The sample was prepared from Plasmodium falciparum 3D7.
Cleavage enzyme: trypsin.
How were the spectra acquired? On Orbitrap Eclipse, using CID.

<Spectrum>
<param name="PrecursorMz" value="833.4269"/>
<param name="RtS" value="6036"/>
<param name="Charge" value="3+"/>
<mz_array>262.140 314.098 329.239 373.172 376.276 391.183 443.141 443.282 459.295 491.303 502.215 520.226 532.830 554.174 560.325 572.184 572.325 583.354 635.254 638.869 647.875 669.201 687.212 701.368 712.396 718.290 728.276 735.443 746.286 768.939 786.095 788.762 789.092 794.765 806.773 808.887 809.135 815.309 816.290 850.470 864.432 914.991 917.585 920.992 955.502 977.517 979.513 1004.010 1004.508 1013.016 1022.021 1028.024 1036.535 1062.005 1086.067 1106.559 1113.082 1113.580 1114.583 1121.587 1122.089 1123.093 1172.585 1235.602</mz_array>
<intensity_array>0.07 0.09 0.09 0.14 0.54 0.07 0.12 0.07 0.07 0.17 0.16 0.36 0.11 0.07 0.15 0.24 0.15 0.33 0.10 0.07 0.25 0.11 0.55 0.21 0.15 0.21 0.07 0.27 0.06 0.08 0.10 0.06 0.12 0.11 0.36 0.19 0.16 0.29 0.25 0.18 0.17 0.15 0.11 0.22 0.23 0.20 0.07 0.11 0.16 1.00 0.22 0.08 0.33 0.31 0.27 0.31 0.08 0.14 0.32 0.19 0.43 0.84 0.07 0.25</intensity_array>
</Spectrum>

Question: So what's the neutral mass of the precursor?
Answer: It is 2497.259 Da, since (m/z − 1.00728) × 3 gives that value.

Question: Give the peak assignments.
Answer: 376.276: y1; 491.303: y2; 329.239: b1; 443.282: b2; 572.325: b3; 701.368: b4; 864.432: b5; 977.517: b6; 1106.559: b7; 1235.602: b8; 920.992: b11^2; 1062.005: b13^2; 560.325: y3-H3PO4; 917.585: y4-H3PO4; 459.295: y4-H3PO4^2; 532.830: y5-H3PO4^2; 583.354: y6-H3PO4^2; 647.875: y7-H3PO4^2; 712.396: y8-H3PO4^2; 768.939: y9-H3PO4^2; 850.470: y10-H3PO4^2; 914.991: y11-H3PO4^2; 979.513: y12-H3PO4^2; 1036.535: y13-H3PO4^2; 955.502: b12-H3PO4^2; 1013.016: b13-H3PO4^2

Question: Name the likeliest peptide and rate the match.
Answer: (tmt)-VNEEYIEETFK(tmt)S(ph)DK(tmt)
How sure: confident

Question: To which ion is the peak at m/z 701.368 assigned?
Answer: The m/z 701.368 peak is b4, meaning the first 4 residues (VNEE), charge 1+.

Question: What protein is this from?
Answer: Uncharacterized protein (PF3D7_0318500, O77372), residues 4554 to 4567.

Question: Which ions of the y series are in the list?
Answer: y1 and y2.

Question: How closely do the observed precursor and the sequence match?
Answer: The calculated m/z comes out at 833.4272, for an error of -0.4 ppm.